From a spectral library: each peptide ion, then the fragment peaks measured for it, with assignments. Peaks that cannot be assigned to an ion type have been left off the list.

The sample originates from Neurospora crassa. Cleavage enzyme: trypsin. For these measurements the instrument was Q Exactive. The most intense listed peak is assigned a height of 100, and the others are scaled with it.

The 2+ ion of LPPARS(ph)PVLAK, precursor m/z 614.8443
mz 112.088, h 12.5, ann immonium R-NH3
mz 129.103, h 100.0, ann y1-H2O+
mz 129.113, h 4.4, ann immonium R
mz 130.087, h 31.2, ann y1-NH3+
mz 147.113, h 60.0, ann y1+
mz 169.098, h 12.9, ann internal-PA
mz 169.134, h 6.2, ann internal-PV-CO
mz 183.150, h 56.6, ann a2+
mz 197.130, h 13.4, ann internal-PV
mz 200.141, h 12.1, ann y2-H2O+
mz 201.125, h 5.9, ann y2-NH3+
mz 211.144, h 28.3, ann b2+
mz 218.150, h 50.4, ann y2+
mz 331.234, h 19.3, ann y3+
mz 449.733, h 5.4, ann b8++
mz 509.316, h 42.5, ann y10-H3PO4++
mz 527.360, h 9.9, ann y5+
mz 558.303, h 14.7, ann y10++
mz 565.855, h 13.1, ann prec-H3PO4++
mz 604.362, h 20.5, ann b6-H3PO4+
mz 688.317, h 4.4, ann internal-PARS(ph)PV
mz 800.477, h 11.0, ann b8-H3PO4+
mz 898.463, h 4.8, ann b8+
mz 920.570, h 57.6, ann y9-H3PO4+
mz 1018.552, h 14.6, ann y9+
Confidence in the match: firm

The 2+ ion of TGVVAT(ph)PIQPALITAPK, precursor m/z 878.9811
mz 101.071, h 13.0, ann immonium Q
mz 129.102, h 52.3, ann y1-H2O+
mz 147.113, h 27.4, ann y1+
mz 159.077, h 29.0, ann b2+
mz 226.155, h 17.7, ann y2-H2O+
mz 240.134, h 35.5, ann b3-H2O+
mz 244.166, h 83.1, ann y2+
mz 258.145, h 100.0, ann b3+
mz 282.182, h 16.3, ann internal-PAL
mz 315.204, h 17.9, ann y3+
mz 339.203, h 31.8, ann b4-H2O+
mz 357.214, h 16.0, ann b4+
mz 416.252, h 23.3, ann y4+
mz 511.289, h 20.1, ann b6-H3PO4+
mz 529.340, h 13.1, ann y5+
mz 651.893, h 20.5, ann y13-H3PO4++
mz 810.513, h 46.7, ann y8+
mz 938.577, h 11.8, ann y9+
mz 1148.713, h 18.3, ann y11+
Confidence in the match: firm

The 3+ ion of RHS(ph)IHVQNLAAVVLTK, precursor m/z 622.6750
mz 101.072, h 8.5, ann immonium Q
mz 110.072, h 71.7, ann immonium H
mz 112.087, h 11.5, ann immonium R-NH3
mz 129.102, h 100.0, ann y1-H2O+
mz 130.087, h 20.9, ann y1-NH3+
mz 147.113, h 29.5, ann y1+
mz 230.151, h 8.9, ann y2-H2O+
mz 248.161, h 22.5, ann y2+
mz 294.168, h 13.3, ann b2+
mz 307.170, h 20.0, ann b5-H3PO4++
mz 361.245, h 11.0, ann y3+
mz 363.189, h 6.3, ann b3-H3PO4+
mz 420.734, h 8.1, ann b7-H3PO4++
mz 476.272, h 13.9, ann b4-H3PO4+
mz 477.755, h 14.8, ann b8-H3PO4++
mz 526.741, h 11.0, ann b8++
mz 534.296, h 14.2, ann b9-H3PO4++
mz 569.814, h 15.3, ann b10-H3PO4++
mz 583.285, h 10.3, ann b9++
mz 605.333, h 22.8, ann b11-H3PO4++
mz 613.332, h 11.8, ann b5-H3PO4+
mz 618.806, h 17.1, ann b10++
mz 654.322, h 16.5, ann b11++
Confidence in the match: firm